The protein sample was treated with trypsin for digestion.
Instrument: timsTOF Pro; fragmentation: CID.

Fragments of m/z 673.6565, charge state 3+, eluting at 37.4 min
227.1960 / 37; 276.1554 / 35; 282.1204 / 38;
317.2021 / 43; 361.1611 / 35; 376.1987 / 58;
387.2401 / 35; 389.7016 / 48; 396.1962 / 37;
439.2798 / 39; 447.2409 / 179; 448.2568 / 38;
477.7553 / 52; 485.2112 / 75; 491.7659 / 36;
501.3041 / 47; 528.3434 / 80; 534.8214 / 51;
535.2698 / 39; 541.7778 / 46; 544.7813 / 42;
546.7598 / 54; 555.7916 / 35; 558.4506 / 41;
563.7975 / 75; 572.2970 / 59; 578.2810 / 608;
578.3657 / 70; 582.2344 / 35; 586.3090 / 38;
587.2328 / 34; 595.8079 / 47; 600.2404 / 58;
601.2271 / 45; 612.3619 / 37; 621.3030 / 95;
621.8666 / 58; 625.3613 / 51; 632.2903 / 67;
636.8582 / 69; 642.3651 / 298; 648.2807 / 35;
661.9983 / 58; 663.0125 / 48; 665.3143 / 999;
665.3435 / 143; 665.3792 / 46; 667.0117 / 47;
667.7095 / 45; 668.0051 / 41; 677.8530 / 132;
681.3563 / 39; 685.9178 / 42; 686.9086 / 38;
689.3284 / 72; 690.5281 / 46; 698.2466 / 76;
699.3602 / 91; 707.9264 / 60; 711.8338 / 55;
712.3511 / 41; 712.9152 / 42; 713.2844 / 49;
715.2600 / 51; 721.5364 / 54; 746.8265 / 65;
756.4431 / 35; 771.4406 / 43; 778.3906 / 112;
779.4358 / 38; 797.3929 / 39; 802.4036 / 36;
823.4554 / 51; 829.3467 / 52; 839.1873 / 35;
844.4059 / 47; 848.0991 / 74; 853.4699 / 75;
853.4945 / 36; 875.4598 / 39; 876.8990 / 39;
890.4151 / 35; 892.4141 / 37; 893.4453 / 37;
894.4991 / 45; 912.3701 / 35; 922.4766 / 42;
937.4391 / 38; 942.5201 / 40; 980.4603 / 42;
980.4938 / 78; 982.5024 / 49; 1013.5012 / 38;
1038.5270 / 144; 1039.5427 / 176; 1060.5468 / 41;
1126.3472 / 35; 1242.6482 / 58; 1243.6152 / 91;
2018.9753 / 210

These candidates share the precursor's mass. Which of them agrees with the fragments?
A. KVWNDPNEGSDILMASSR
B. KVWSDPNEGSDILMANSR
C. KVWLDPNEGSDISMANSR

Option C: KVWLDPNEGSDISMANSR.

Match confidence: 99%
Annotation: 376.1987 y3; 447.2409 y4; 578.2810 y5; 665.3143 y6; 778.3906 y7; 389.7016 y7++; 980.4603 y9; 689.3284 y13++; 746.8265 y14++; 642.3651 b5; 853.4699 b7; 982.5024 b8; 491.7659 b8++; 1039.5427 b9; 563.7975 b10++; 621.3030 b11++; 677.8530 b12++; 648.2807 y6-NH3; 937.4391 y17-NH3++; 712.3511 b13-H2O++; 2018.9753 p